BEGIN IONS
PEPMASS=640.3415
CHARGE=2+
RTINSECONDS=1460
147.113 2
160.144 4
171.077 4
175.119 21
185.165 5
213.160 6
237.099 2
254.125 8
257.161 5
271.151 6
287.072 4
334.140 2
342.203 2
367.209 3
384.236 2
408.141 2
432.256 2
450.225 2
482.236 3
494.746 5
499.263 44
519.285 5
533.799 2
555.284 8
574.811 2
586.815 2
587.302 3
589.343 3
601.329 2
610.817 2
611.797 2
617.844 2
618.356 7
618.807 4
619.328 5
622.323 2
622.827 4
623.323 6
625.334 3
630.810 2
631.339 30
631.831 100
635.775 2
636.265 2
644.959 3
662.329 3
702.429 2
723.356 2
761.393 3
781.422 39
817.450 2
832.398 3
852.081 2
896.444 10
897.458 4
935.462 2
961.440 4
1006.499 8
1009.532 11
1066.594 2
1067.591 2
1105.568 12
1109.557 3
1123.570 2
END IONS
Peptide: NRIDYVSSAVR
Estimated confidence: confident, 99%
Elemental formula: C54H90N18O18; Mass error: +0.3 ppm; Matched intensity: 73%; Cleavages seen: 9 of 10; Order taken from the database: N1-R2
Ion assignments: 175.119 is y1, 432.256 is y4, 519.285 is y5, 618.356 is y6, 781.422 is y7, 896.444 is y8, 1009.532 is y9, 271.151 is b2, 384.236 is b3, 499.263 is b4, 662.329 is b5, 761.393 is b6, 935.462 is b8, 1006.499 is b9, 1105.568 is b10, 257.161 is y2-NH3, 601.329 is y6-NH3, 574.811 is y10-NH3^2, 254.125 is b2-NH3, 367.209 is b3-NH3, 482.236 is b4-NH3, 494.746 is b9-H2O^2, 631.339 is precursor-H2O^2, 631.831 is precursor-NH3^2

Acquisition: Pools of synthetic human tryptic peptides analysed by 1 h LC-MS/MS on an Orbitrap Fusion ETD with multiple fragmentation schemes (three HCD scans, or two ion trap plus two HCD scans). Fragmentation mode: HCD. Material: synthetic peptides.